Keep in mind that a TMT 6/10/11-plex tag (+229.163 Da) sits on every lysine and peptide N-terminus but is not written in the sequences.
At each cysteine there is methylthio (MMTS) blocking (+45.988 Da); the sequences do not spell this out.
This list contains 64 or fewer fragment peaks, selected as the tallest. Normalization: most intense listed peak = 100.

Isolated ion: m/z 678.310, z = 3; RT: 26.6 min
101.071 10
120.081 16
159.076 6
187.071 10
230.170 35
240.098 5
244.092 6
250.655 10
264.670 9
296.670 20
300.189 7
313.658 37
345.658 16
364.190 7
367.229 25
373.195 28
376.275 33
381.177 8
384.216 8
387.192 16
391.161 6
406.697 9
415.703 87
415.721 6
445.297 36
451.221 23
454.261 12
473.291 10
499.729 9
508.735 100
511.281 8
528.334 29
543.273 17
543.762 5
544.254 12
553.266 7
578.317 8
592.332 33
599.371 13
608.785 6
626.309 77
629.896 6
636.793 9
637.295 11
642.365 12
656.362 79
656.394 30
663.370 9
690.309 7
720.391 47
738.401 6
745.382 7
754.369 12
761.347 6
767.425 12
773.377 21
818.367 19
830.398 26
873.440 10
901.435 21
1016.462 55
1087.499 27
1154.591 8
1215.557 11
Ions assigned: 101.07 (imm(Q)); 120.08 (imm(F)); 159.08 (AD-CO internal); 187.07 (AD internal); 230.17 (tag ion); 244.09 (GAD internal); 296.67 (y3-H3PO4++); 313.66 (b4++); 345.66 (y3++); 367.23 (b1); 376.28 (y1); 381.18 (y4++); 387.19 (b5++); 391.16 (DFGA internal); 406.70 (b6-H2O++); 415.70 (b6++); 445.30 (y2-H3PO4); 451.22 (b7++); 454.26 (b2); 499.73 (b8-H2O++); 508.74 (b8++); 511.28 (b3); 543.27 (y2); 544.25 (b9++); 592.33 (y3-H3PO4); 626.31 (b4); 636.79 (b11++); 637.30 (b11++ isotope); 663.37 (y4-H3PO4); 690.31 (y3); 720.39 (y5-H3PO4); 745.38 (a5); 754.37 (y5-CH4SO); 761.35 (y4); 773.38 (b5); 818.37 (y5); 830.40 (b6); 873.44 (a7); 901.44 (b7); 1016.46 (b8); 1087.50 (b9); 1215.56 (b10)
Best candidate: HSGDFGADAQGAM(ox)S(ph)K [confident]
Modifications: oxidation on M13 and phosphorylation on S14 | Theoretical neutral mass: 2031.9127 Da | Matched intensity: 76% | Protein match: Myoglobin (Mb, P04247) | Residues: 120-134

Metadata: The analysed material came from Mus musculus. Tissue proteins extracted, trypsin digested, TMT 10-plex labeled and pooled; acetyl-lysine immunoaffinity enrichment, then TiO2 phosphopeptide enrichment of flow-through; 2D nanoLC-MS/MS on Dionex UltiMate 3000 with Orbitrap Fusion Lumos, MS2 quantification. Sample conditions: strain: C57BL/6J; material: quadriceps muscle; extract: TiO2 phosphopeptide enrichment (acetyl-lysine flow-through); sex: female; mixed groups: young, aged, aged + Corylin, pooled reference. Protein cleavage by trypsin. What were the spectra measured on? Orbitrap Fusion Lumos.